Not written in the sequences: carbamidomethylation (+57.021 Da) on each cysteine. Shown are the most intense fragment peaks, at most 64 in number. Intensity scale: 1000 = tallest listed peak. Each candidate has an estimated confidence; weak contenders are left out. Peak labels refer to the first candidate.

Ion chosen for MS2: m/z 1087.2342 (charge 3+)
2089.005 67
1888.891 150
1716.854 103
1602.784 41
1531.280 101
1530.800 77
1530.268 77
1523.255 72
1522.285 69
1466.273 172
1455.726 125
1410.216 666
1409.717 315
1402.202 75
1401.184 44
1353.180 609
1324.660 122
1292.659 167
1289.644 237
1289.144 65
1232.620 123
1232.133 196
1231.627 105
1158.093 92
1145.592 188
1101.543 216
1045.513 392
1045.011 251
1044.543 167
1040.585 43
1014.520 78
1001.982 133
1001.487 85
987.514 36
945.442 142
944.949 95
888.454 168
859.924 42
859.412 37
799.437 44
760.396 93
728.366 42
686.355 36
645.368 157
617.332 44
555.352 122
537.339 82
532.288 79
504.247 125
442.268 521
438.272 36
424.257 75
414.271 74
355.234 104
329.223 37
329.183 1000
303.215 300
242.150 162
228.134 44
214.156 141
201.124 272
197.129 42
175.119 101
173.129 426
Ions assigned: 175.119 = y1 +R, 303.215 = y2 +K, 532.288 = y4 +ND, 645.368 = y5 +I, 760.396 = y6 +D, 888.454 = y7 +Q, 987.514 = y8 +V, 1044.543 = y9 +G, 1145.592 = y10 +T, 1292.659 = y11 +F, 1455.726 = y12 +Y, 728.366 = y12++, 1602.784 = y13 +F, 1716.854 = y14 +N, 1888.891 = y16 +GD, 944.949 = y16++, 1001.487 = y17++ +L, 2089.005 = y18 +S, 1045.011 = y18++, 1101.543 = y19++ +L, 1158.093 = y20++ +I, 1231.627 = y21++ +F, 1289.144 = y22++ +D, 1324.660 = y23++ +A, 1353.180 = y24++ +G, 1409.717 = y25++ +L, 1466.273 = y26++ +I, 1530.268 = y27++ +Q, 201.124 = b2 +TV, 329.183 = b3 +Q, 442.268 = b4 +I, 555.352 = b5 +L, 1401.184 = y25-NH3++, 424.257 = b4-H2O, 537.339 = b5-H2O, 1040.585 = b10-H2O, 173.129 = a2, 414.271 = a4, 214.156 = int(QI-CO), 228.134 = int(VQ), 242.150 = int(QI), 355.234 = int(QIL), 1001.982 = y17++ isotope, 1045.513 = y18++ isotope, 1232.133 = y21++ isotope, 1410.216 = y25++ isotope
Best candidate: TVQILGADFILSLGDNFYFTGVQDINDKR
ID confidence: 99%
Molecular formula: C148H227N37O46
Theoretical neutral mass: 3258.6561 Da
Share of listed intensity explained: 86%
Bonds covered: 25 of 28
Source protein: Tartrate-resistant acid phosphatase type 5 (ACP5, P13686)
Precursor neutral mass: 3258.681 Da
Order not shown by the fragments: T1-V2, G14-D15, N26-D27

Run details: Sample: Homo sapiens. Digestion of the proteins employed trypsin. Fragmentation type: HCD.